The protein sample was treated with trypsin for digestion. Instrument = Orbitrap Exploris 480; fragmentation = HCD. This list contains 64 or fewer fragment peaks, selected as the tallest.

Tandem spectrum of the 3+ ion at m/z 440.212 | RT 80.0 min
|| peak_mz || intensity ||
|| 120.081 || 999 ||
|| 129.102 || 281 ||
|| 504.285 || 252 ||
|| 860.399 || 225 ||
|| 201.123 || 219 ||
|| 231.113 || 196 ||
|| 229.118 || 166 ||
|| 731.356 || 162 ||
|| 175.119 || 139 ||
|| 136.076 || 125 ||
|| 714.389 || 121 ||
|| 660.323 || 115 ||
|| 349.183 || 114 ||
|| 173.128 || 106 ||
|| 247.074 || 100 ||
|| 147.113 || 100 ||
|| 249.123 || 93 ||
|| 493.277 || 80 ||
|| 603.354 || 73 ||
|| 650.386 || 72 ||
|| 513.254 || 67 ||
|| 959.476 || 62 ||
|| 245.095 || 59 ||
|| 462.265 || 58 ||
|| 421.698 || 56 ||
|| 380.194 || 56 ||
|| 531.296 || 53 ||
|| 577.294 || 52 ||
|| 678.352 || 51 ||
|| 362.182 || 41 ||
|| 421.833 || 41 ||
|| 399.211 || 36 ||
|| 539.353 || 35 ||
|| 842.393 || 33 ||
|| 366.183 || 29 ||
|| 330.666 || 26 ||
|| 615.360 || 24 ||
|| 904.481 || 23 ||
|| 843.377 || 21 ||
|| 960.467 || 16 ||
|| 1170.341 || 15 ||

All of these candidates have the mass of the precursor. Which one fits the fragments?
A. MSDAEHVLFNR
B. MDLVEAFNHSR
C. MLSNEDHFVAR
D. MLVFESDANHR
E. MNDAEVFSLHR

Select B (MDLVEAFNHSR).

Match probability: 99%
What each peak is:
ion	m/z
immonium F	120.081
y7	860.399
int(DL-CO)	201.123
int(DL)	229.118
y6	731.356
y1	175.119
y5	660.323
b2	247.074
y4	513.254
y8	959.476
y7-H2O++	421.698
y3	399.211
y7-H2O	842.393
y6++	366.183
y5++	330.666
y7-NH3	843.377